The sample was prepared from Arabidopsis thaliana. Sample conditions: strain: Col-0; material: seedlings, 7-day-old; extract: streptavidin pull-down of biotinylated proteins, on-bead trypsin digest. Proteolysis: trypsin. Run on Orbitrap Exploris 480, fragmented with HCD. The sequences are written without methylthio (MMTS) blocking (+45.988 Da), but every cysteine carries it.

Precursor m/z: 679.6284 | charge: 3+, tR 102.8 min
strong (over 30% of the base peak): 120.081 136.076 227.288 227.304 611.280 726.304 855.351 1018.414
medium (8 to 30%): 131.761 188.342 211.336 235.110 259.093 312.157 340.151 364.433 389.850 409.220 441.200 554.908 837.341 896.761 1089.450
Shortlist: {"EEVESLFNAYEDSDFSR": 0.90}
Chemical formula: C88H125N21O35
Calculated mass: 2035.8647 Da
Error: -0.6 ppm
Explained intensity: 66%
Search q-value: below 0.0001
Matched peaks:
409.220	y3
611.280	y5
726.304	y6
855.351	y7
1018.414	y8
1089.450	y9
259.093	b2
837.341	y7-18
340.151	b3-18
235.110	internal AY
120.081	Imm-F
136.076	Imm-Y